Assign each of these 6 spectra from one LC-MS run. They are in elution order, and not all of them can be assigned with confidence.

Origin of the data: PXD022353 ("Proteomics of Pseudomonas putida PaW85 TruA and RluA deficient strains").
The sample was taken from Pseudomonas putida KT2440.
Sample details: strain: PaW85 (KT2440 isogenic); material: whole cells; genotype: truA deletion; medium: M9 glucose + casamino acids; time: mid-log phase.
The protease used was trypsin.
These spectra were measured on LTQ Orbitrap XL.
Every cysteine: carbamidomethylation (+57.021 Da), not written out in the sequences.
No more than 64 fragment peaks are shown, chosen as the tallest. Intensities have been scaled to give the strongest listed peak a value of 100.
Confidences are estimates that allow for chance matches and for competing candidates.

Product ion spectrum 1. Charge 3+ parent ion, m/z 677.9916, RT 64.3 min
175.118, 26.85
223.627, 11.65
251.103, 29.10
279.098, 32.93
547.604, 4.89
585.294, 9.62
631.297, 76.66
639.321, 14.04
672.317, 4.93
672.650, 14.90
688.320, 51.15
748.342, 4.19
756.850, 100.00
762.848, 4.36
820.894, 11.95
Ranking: {"DYLKHNPSNPSFADRDR": "90%"}
Monoisotopic mass: 2030.9559 Da; Precursor error: -1.4 ppm; Protein's organism: Pseudomonas putida; Order not fixed by the main ion series: D1-Y2, P7-D14, R15-D16
Matched peaks: y1 = 175.118, y3²⁺ = 223.627, a2 = 251.103, b2 = 279.098, y14³⁺ = 547.604, y15³⁺ = 585.294, y11²⁺ = 631.297, b5-H2O = 639.321, parent-NH3³⁺ = 672.317, y12²⁺ = 688.320, y13-NH3²⁺ = 748.342, y13²⁺ = 756.850, y14²⁺ = 820.894

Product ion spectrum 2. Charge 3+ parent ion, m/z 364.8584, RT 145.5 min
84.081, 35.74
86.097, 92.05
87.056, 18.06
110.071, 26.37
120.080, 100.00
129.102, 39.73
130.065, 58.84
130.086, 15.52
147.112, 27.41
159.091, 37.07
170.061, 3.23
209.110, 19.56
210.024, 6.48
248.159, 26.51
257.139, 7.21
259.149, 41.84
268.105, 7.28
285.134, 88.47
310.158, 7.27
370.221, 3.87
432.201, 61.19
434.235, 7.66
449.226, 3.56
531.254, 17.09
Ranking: {"FHFINWTK": "90%"}
Monoisotopic mass: 1091.5553 Da; Precursor error: -1.7 ppm; Protein's organism: Pseudomonas putida; Order not fixed by the main ion series: F1-H2, I4-N5
Matched peaks: imm. K-NH3 = 84.081, imm. L/I = 86.097, imm. N = 87.056, imm. H = 110.071, imm. F = 120.080, y1-H2O = 129.102, y1-NH3 = 130.086, y1 = 147.112, imm. W = 159.091, y3-NH3²⁺ = 209.110, y2 = 248.159, a2 = 257.139, b2 = 285.134, b3 = 432.201, y3 = 434.235, y4-NH3 = 531.254

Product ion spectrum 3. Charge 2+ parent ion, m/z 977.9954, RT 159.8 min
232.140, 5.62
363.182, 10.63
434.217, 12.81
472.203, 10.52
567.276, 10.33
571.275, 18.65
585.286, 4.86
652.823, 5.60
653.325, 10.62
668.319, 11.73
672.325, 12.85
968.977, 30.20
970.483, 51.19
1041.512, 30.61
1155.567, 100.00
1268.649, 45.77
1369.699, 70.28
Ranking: no confident match

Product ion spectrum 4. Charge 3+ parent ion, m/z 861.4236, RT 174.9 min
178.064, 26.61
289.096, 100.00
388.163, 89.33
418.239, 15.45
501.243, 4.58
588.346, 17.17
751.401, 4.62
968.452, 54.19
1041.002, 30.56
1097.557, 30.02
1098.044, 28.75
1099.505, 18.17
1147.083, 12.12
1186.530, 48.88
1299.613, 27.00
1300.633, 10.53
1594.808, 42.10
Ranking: {"CQVLGENGKPVTLSMGCYGIGVSR": "90%"}
Monoisotopic mass: 2581.2451 Da; Precursor error: +1.5 ppm; Protein's organism: Pseudomonas putida; Order not fixed by the main ion series: C1-Q2, G5-T12, G16-C17, G19-I20, G21-R24
Matched peaks: b2 = 289.096, b3 = 388.163, y4 = 418.239, b4 = 501.243, y6 = 588.346, y7 = 751.401, y9 = 968.452, y21²⁺ = 1098.044, y10 = 1099.505, y11 = 1186.530, y12 = 1299.613

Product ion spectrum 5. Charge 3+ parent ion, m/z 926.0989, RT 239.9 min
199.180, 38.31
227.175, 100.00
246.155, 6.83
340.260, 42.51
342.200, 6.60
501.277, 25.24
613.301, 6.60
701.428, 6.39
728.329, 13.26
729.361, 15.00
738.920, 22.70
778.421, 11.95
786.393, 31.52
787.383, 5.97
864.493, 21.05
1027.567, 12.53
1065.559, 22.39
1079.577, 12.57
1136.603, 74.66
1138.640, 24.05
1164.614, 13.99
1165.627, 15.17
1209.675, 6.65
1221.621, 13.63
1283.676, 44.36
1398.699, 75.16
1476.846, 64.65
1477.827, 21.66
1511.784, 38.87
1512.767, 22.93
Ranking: unassigned

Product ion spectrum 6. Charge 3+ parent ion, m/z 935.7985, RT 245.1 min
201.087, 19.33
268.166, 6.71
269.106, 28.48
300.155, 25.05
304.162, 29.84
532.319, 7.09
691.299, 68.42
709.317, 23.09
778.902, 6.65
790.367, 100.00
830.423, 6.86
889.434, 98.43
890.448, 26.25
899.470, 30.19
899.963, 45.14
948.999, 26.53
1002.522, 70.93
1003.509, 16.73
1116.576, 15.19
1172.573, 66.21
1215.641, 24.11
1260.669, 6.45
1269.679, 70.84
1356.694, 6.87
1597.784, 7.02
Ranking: no reliable match